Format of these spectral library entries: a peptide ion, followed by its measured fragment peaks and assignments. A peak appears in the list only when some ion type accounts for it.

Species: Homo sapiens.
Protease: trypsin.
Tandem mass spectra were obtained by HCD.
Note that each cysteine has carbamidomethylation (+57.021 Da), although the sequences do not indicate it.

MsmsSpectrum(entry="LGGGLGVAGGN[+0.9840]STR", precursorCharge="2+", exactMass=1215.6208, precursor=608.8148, peaks=[(171.113, 77, "b2"), (175.118, 40, "y1"), (186.087, 80, "int(AGG)"), (257.160, 209, "a4"), (285.155, 365, "b4"), (363.198, 345, "y3"), (427.266, 72, "a6"), (455.260, 39, "b6"), (535.249, 85, "y5"), (536.318, 98, "b7-H2O"), (592.267, 495, "y6"), (599.812, 73, "prec-H2O++"), (663.304, 1000, "y7"), (762.372, 193, "y8"), (819.395, 866, "y9"), (932.479, 82, "y10"), (1103.545, 89, "y13")])
Estimated confidence: near certain